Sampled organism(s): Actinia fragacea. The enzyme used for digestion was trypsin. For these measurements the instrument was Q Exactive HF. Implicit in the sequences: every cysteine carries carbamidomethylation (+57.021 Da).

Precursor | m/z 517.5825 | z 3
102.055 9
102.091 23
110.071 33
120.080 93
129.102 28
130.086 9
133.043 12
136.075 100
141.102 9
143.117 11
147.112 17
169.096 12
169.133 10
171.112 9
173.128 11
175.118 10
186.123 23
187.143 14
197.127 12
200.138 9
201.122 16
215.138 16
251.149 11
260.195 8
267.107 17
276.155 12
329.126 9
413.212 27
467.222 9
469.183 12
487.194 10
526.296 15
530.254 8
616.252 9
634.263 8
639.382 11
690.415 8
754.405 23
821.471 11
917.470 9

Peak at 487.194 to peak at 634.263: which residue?
They sit 147.069 apart, and that matches phenylalanine (F) (residue mass 147.068).

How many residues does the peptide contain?
Peptide length = 13 residues.

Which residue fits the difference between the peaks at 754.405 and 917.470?
Gap: 163.065 | Match: tyrosine (Y) | Residue mass: 163.063

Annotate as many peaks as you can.
y1 +K at 147.112, y2 +E at 276.155, y3 +H at 413.212, y4 +L at 526.296, y5 +L at 639.382, y6 +D at 754.405, y7 +Y at 917.470, b3 +CPA at 329.126, b5 +GT at 487.194, b6 +F at 634.263, y1-H2O at 129.102, y1-NH3 at 130.086, b5-H2O at 469.183, b6-H2O at 616.252, a1 at 133.043, internal-PA-CO at 141.102, internal-PA at 169.096, internal-LH at 251.149, internal-HE at 267.107, E immonium at 102.055, H immonium at 110.071, F immonium at 120.080, Y immonium at 136.075

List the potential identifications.
* CPAGTFYDLLHEK	99%

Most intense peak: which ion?
m/z 136.075: Y immonium, the immonium ion of tyrosine.